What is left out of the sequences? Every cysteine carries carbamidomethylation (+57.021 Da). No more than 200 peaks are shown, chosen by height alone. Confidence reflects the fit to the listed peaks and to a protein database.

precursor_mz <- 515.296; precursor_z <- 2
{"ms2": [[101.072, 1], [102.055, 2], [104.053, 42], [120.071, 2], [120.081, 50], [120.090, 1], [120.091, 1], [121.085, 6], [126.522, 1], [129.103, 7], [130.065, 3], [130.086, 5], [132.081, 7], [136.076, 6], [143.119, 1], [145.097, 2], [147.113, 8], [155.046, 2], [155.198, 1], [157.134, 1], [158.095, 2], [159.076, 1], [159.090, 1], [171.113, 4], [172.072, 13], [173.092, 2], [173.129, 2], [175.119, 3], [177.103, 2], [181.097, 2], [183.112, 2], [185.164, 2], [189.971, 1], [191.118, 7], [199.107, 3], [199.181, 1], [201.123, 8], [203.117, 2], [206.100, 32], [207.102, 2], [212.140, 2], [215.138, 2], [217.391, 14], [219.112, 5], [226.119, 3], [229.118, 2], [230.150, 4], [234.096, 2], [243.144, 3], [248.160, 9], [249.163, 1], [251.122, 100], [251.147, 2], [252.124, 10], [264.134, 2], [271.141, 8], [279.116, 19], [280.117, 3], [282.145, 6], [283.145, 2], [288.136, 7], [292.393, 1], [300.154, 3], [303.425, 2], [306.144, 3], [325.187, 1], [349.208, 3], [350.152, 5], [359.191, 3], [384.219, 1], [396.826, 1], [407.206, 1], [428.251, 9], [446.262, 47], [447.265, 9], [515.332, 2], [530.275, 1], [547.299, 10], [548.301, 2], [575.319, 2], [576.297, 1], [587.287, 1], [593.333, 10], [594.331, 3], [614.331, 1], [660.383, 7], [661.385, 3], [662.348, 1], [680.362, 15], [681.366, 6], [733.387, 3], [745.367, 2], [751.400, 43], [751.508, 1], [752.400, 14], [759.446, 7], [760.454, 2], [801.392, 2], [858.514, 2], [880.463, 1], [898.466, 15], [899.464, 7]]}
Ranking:
  GNVVLPFQR [95%]
Formula: C47H76N14O12
Calculated mass: 1028.5767 Da
Share of listed intensity explained: 17%
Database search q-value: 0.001
Source protein: NAD(P)H oxidase (H2O2-forming) (Duox2, A0A494BAW1)
Location: 146-154
Precursor neutral mass: 1028.577 Da
Stretches of unproven order: G1-N2, P6-Q8
Matched peaks:
Imm-Q	101.07
Imm-F	120.08
Imm-F 13C	121.09
b2-NH3	155.05
y1-NH3	158.10
b2	172.07
y1	175.12
a3	243.14
b3	271.14
y4-NH3	530.28
y4	547.30
y4 13C	548.30
y5	660.38
y5 13C	661.39
y6	759.45
y6 13C	760.45
y7	858.51
Looks chimeric with: MFASFPTTK, 2+, precursor 515.26. Ions: y1 147.11, y2 248.16, b2 279.12, y3 349.21, b3 350.15, y4 446.26, y5 593.33, y6 680.36, y7 751.40, y8 898.47

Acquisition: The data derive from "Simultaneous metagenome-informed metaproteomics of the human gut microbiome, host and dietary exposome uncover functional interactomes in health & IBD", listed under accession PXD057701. The study's record names Homo sapiens and Mus musculus. The enzyme used for digestion was trypsin. Peptides were fragmented with HCD.